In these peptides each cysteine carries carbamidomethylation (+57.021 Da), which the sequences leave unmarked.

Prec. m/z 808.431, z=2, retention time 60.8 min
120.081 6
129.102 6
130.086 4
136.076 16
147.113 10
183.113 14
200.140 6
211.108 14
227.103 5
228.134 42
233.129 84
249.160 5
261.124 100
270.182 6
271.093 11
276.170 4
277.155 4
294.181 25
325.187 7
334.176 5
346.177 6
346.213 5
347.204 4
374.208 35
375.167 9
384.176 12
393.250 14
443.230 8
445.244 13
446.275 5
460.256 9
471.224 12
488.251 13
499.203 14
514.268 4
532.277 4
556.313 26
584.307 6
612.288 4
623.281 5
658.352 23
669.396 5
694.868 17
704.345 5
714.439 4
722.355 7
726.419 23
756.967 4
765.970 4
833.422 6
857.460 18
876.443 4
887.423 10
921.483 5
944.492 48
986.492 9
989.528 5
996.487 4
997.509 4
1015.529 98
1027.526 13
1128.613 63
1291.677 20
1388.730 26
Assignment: LNPYIASMGIYVFK (confidence 99%)
Modifications: none
Elemental formula: C78H118N16O19S
From protein: Glucose-1-phosphate adenylyltransferase (glgC, P52415)
Position in protein: 213-226
Species: Synechocystis sp.
Neutral mass: 1614.847 Da
Residues whose order the peaks leave open: L1-N2
Ion assignments: 120.081 F immonium, 129.102 y1-H2O, 130.086 y1-NH3, 136.076 Y immonium, 147.113 y1, 200.140 a2, 211.108 b2-NH3, 228.134 b2, 233.129 internal PY-CO, 261.124 internal PY, 276.170 y2-H2O, 277.155 y2-NH3, 294.181 y2, 325.187 b3, 334.176 internal GIY, 374.208 internal PYI, 375.167 internal NPY, 393.250 y3, 445.244 internal PYIA, 460.256 a4, 471.224 b4-NH3, 488.251 b4, 532.277 internal PYIAS, 556.313 y4, 584.307 b5-NH3, 669.396 y5, 694.868 y12++, 726.419 y6, 857.460 y7, 944.492 y8, 997.509 y9-H2O, 1015.529 y9, 1128.613 y10, 1291.677 y11, 1388.730 y12

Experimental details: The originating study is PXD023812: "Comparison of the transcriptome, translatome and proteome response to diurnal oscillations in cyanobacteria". This sample is of Synechocystis sp. PCC 6803 substr. GT-I origin. Conditions of this sample: strain: PCC 6803 substrain GT-I; material: cells; medium: BG-11; setting: turbidostat photobioreactor, artificial day-night light regime, 7% CO2. Digested with trypsin. Which instrument and fragmentation? Q Exactive HF and HCD.